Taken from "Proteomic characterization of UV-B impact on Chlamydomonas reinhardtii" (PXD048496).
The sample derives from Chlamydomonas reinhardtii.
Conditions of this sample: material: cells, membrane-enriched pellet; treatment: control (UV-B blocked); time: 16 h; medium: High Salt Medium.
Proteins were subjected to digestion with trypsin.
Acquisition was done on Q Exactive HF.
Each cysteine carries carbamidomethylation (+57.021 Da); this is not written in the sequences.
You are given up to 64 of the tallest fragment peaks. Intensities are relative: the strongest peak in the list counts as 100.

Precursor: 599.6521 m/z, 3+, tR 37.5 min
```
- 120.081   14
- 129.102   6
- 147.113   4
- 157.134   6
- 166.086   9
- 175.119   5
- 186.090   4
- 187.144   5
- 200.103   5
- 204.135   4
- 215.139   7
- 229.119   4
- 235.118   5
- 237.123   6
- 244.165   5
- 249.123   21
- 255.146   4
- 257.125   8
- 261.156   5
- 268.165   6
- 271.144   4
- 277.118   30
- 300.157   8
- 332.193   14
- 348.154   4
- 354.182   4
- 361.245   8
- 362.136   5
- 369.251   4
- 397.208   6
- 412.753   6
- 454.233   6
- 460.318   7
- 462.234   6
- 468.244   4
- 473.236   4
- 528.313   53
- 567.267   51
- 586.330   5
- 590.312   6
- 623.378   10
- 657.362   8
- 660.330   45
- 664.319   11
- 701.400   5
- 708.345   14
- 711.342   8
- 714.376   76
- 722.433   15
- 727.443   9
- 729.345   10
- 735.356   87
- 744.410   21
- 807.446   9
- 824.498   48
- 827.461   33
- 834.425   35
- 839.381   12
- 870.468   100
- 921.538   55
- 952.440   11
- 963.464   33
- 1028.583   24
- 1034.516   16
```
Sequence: GAQLTQEELLGEPVAGGK
Confidence: 0.99
Also possible: n/a
Modifications: none
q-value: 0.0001
Source protein: YdbS-like PH domain-containing protein (CHLRE_08g358540v5, A0A2K3DG80)
Position in protein: 223-240
Peak annotations: [(129.102, "y1-H2O"), (147.113, "y1"), (204.135, "y2"), (257.125, "b3"), (261.156, "y3"), (268.165, "int(PVA)"), (300.157, "int(LGE)"), (332.193, "y4"), (397.208, "int(LGEP)"), (454.233, "b5-NH3"), (528.313, "y6"), (657.362, "y7"), (711.342, "b7-NH3"), (714.376, "y8"), (827.461, "y9"), (839.381, "b8-H2O"), (870.468, "y17^2")]